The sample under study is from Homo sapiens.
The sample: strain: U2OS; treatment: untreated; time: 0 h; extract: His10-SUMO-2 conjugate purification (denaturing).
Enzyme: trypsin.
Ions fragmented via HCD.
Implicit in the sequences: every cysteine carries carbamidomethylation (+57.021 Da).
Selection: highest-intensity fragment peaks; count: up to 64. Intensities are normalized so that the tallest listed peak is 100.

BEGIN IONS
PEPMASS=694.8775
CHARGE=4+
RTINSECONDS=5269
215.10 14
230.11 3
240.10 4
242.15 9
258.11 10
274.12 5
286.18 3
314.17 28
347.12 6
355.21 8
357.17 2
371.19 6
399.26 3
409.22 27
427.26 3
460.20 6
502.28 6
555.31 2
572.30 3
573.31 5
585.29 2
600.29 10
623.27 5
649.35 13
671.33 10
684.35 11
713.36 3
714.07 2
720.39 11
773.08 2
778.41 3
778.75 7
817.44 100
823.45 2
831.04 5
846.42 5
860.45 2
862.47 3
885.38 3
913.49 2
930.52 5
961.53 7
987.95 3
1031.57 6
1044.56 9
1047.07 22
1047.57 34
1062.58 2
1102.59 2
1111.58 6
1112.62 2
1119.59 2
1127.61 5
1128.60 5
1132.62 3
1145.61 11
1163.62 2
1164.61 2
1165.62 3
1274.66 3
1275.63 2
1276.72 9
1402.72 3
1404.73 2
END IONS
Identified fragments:
215.10: b2
230.11: internal-QE-CO
240.10: internal-QE-H2O
242.15: internal-IQ
258.11: internal-QE
286.18: a3
314.17: b3
355.21: y3
371.19: internal-IQE
399.26: a4
409.22: y7^2
427.26: b4
502.28: y4
555.31: b5
649.35: y5
671.33: internal-PAFFHA
684.35: b6
720.39: y6
817.44: y7
913.49: y16^2
930.52: y8
961.53: y17-NH3^2
1031.57: y9
1047.07: y19^2
1047.57: y19^2 13C
1102.59: y20-H2O^2
1111.58: y20^2
1132.62: y10
Candidate: VDVIQEPGLSGRFFVTTLPAFFHAK
Estimated confidence: very strong
Other contenders: n/a
Modified residues: none; Formula: C132H198N32O34; Theoretical neutral mass: 2775.4748 Da; Precursor error: +2.2 ppm; Protein: Thioredoxin-related transmembrane protein 4 (TMX4, Q9H1E5); Protein positions: 91-115; Residues whose order the peaks leave open: V1-D2, P7-L9, S10-V15, H23-K25